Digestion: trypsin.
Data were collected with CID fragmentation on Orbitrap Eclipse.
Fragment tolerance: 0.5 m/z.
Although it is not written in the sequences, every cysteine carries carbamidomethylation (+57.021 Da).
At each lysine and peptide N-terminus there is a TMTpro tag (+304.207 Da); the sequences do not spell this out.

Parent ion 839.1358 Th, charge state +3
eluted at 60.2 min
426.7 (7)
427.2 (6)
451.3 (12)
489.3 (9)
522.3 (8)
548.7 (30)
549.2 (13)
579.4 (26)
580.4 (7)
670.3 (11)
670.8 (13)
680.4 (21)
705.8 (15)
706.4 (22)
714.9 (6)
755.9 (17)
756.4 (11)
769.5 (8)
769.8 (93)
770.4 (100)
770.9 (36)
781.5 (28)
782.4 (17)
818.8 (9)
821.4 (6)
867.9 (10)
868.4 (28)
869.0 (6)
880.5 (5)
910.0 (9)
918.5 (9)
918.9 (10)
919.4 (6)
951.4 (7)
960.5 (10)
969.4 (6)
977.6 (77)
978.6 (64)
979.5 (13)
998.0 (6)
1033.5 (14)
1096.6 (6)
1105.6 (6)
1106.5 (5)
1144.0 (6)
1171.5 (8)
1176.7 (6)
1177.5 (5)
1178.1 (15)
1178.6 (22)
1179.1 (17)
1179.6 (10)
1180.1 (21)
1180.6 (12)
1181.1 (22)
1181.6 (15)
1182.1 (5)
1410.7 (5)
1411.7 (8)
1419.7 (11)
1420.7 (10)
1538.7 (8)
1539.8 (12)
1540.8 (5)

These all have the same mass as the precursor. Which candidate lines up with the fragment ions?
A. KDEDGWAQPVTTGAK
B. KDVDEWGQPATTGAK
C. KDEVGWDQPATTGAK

The answer is A. Matches among the b and y ions: 25 for A, 13 for B and 11 for C.

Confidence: confident
Assigned peaks: 426.7 = b2(2+) | 451.3 = y1 | 489.3 = y7(2+) | 522.3 = y2 | 548.7 = b4(2+) | 579.4 = y3 | 580.4 = y3 M+1 | 670.8 = b6(2+) | 680.4 = y4 | 705.8 = b7(2+) | 770.4 = b8(2+) | 781.5 = y5 | 782.4 = y5 M+1 | 818.8 = b9(2+) | 868.4 = b10(2+) | 880.5 = y6 | 910.0 = b11-NH3(2+) or b11-H2O(2+) | 918.9 = b11(2+) | 977.6 = y7 | 1033.5 = b14(2+) | 1096.6 = b4 | 1105.6 = y8 | 1176.7 = y9 | 1410.7 = b7 | 1419.7 = y11 | 1420.7 = y11 M+1 | 1538.7 = b8